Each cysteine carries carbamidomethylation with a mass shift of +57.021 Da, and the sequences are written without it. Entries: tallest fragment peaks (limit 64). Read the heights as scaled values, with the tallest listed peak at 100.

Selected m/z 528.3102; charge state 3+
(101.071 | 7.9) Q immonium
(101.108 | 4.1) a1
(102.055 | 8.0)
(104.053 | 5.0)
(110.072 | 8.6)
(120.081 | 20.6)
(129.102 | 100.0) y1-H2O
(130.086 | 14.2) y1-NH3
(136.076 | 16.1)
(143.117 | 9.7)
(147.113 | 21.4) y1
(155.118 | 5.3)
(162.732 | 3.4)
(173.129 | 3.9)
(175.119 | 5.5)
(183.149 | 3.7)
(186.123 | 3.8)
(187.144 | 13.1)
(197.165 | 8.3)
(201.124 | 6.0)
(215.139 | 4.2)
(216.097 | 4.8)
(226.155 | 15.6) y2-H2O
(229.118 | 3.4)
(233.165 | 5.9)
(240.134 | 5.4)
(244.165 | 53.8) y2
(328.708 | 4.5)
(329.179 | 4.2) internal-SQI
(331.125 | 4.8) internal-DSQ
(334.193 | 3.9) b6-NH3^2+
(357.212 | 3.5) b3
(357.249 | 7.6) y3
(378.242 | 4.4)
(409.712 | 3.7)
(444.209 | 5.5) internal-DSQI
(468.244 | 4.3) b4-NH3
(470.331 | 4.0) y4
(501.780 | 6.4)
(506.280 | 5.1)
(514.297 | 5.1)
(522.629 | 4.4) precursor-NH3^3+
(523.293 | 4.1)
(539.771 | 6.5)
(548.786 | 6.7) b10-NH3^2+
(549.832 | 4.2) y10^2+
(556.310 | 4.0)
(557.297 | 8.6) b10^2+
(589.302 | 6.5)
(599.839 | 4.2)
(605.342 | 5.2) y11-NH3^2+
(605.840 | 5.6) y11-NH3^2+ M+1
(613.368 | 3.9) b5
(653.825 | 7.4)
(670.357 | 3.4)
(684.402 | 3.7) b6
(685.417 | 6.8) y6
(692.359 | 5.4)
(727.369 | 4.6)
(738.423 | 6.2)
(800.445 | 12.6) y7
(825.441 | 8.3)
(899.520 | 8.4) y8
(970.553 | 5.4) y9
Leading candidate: KIDQKAVDSQILPK
Conf.: 99%
Monoisotopic mass: 1581.9090 Da | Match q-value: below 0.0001 | From protein: Large ribosomal subunit protein eL6 (RPL6, Q02878) | Location: 247-260 | Protein's organism: Homo sapiens | Measured neutral mass: 1581.909 Da | Order not fixed by the main ion series: K1-D3, S9-Q10

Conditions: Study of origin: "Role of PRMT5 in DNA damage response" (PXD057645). Organism(s): Homo sapiens. Proteolytic enzyme: trypsin. Run on Orbitrap Exploris 240, fragmented with HCD.